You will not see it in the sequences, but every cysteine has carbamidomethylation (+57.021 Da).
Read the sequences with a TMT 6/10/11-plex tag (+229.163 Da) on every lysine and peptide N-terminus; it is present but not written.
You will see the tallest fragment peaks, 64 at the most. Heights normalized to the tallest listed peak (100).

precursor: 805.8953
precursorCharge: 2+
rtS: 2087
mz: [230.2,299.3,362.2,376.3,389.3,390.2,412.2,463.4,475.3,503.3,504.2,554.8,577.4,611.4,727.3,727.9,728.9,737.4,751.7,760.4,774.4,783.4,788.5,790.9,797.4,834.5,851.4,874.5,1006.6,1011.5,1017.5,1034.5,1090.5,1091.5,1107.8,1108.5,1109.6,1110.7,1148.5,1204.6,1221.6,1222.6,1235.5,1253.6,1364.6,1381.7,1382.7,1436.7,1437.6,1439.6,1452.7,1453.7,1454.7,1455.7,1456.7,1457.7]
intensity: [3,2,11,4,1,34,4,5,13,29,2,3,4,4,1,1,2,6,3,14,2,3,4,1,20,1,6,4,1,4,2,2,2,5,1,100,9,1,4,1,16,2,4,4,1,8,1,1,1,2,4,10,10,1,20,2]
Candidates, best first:
1. CLPCNCNSK, 99%
Chemical formula: C59[13C]8H113N17[15N]2O20S3
Calculated monoisotopic mass: 1609.7780 Da
Precursor error: -1.2 ppm
From protein: Laminin subunit gamma-2 (LAMC2, Q13753)
Residues: 81-89
Taxon: Homo sapiens
Annotation: 1108.5 = y7; 390.2 = b1; 503.3 = b2; 1221.6 = y8; 760.4 = b4; 475.3 = a2; 362.2 = a1; 1109.6 = y7 iso1; 851.4 = y5; 737.4 = y4; 1091.5 = y7-NH3; 463.4 = y2; 1011.5 = y6; 1148.5 = b7; 874.5 = b5; 376.3 = y1; 577.4 = y3; 1235.5 = b8; 611.4 = y8++; 554.8 = y7++; 1034.5 = b6; 504.2 = b2 iso1; 1090.5 = y7-H2O; 1222.6 = y8 iso1

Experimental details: The biological source of the sample is Homo sapiens. Sample details: fraction: 5. Enzyme: trypsin. Instrument: Orbitrap Fusion Lumos, CID. MS2 resolution: low (0.5 m/z tolerance).